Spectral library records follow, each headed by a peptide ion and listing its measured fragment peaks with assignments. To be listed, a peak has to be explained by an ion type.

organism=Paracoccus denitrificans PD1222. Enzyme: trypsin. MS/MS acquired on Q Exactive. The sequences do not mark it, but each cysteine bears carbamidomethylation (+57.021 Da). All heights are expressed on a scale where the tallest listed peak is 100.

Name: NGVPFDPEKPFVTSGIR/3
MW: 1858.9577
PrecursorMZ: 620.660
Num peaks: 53
144.0770 21 a2
155.0454 2 b2-NH3
172.0718 93 b2
175.1194 8 y1
185.0922 2 DP-CO internal
199.1078 6 PE-CO internal
201.1236 2 VT internal
213.0870 4 DP internal
217.1338 29 PF-CO internal
227.1028 21 PE internal
240.1343 9 EK-H2O internal
243.1453 11 a3
245.1287 15 PF internal
253.1294 8 b3-H2O
254.1135 26 b3-NH3
258.1459 3 EK internal
263.1032 1 FD internal
271.1403 85 b3
324.1210 2 DPE-H2O internal
337.1877 2 PEK-H2O internal
342.1297 10 DPE internal
344.1971 2 VPF internal
345.2252 2 y3
355.1980 26 PEK internal
360.1556 54 PFD internal
432.2574 4 y4
438.7514 8 y8++
457.2070 2 PFDP internal
470.2253 6 DPEK internal
489.1984 1 FDPE internal
502.7981 11 y9++
530.6162 11 y14+++
533.3049 13 y5
586.2496 6 PFDPE internal
615.8464 45 y11++
632.3726 7 y6
664.3557 2 y12-H2O++
664.8489 3 y12-NH3++
673.3596 18 y12++
698.3881 2 PEKPFV internal
714.3459 8 PFDPEK internal
746.8944 8 y13++
779.4417 7 y7
786.4216 2 y14-H2O++
786.9122 2 y14-NH3++
795.4200 83 y14++
859.4724 2 y8-NH3
876.4944 100 y8
1004.5907 12 y9
1133.6260 5 y10
1230.6849 38 y11
1345.7094 6 y12
1492.7808 1 y13
Probability correct: 0.99

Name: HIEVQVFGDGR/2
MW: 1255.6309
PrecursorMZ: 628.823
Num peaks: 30
101.0716 5 Q immonium
110.0719 74 H immonium
112.0875 5 R-NH3 immonium
120.0814 3 F immonium
175.1196 17 y1
201.1236 7 EV-CO internal
215.1397 5 IE-CO internal
223.1557 100 a2
229.1190 2 EV internal
232.1407 43 y2
243.1349 2 IE internal
251.1504 57 b2
339.1678 2 EVQ-H2O internal
357.1781 2 EVQ internal
362.1826 20 b3-H2O
380.1931 9 b3
404.1887 4 y4
451.2666 2 a4
479.2611 6 b4
551.2579 9 y5
607.3196 4 b5
650.3295 6 y6
706.3885 3 b6
761.3550 1 y7-NH3
778.3862 12 y7
877.4525 17 y8
988.4803 4 y9-H2O
1006.4973 69 y9
1025.5073 3 b9
1119.5806 20 y10
Probability correct: 0.99

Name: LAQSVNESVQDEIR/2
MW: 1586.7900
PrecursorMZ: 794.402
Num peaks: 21
157.1338 24 a2
175.1189 47 y1
185.1291 27 b2
198.0882 7 QS-H2O internal
200.1026 9 AQ internal
216.0982 11 QS internal
288.2031 12 y2
313.1870 23 b3
382.2102 9 b4-H2O
400.2183 9 b4
417.2484 11 y3
532.2761 7 y4
643.2993 8 y5-NH3
660.3359 25 y5
693.3351 9 y12-H2O++
759.4003 11 y6
846.4326 47 y7
975.4756 31 y8
1089.5172 100 y9
1188.5836 30 y10
1275.6222 52 y11
Probability correct: 0.99

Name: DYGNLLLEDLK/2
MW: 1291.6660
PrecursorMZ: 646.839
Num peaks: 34
129.1027 8 y1-H2O
130.0867 5 y1-NH3
136.0760 28 Y immonium
147.1131 9 y1
172.0720 5 GN internal
199.1806 3 LL-CO internal
200.1396 4 NL-CO internal
227.1754 4 LL internal
228.1347 7 NL internal
243.1348 2 LE internal
251.1029 100 a2
260.1972 16 y2
279.0977 19 b2
285.1557 6 GNL internal
335.1352 3 YGN internal
336.1188 5 b3
341.2171 1 NLL internal
358.1617 6 LED internal
375.2254 8 y3
398.2426 1 GNLL internal
433.1405 3 b4-NH3
450.1639 5 b4
471.2466 5 LLED internal
486.2587 4 y4-H2O
504.2671 10 y4
535.2518 2 a5
546.2198 1 b5-NH3
563.2484 6 b5
617.3505 19 y5
730.4363 20 y6
843.5222 8 y7
957.5643 4 y8
997.5549 5 y9-NH3
1014.5855 21 y9
Probability correct: 0.99